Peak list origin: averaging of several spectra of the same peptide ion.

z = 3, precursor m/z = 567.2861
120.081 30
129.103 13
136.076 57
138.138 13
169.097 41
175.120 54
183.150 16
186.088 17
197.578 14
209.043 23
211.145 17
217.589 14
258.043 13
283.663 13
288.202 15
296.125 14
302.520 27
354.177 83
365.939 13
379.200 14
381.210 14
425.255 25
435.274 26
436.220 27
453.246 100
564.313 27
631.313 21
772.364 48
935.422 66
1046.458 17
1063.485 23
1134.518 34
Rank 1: PAGQVIAQYY(no2)EFLR
How sure: 98%
Molecular formula: C78H114N20O23 | Bonds covered: 11 of 13 | Residues whose order the peaks leave open: P1-A2, G3-Q4
Matched peaks:
120.081,immonium F
136.076,immonium Y
169.097,b2
175.120,y1
186.088,int GQ
288.202,y2
354.177,b4
425.255,a5
435.274,y3
436.220,b5-NH3
453.246,b5
564.313,y4
772.364,y5
935.422,y6
1046.458,y7-NH3
1063.485,y7
1134.518,y8

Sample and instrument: The sample originates from Escherichia coli. Fragmentation was carried out by HCD.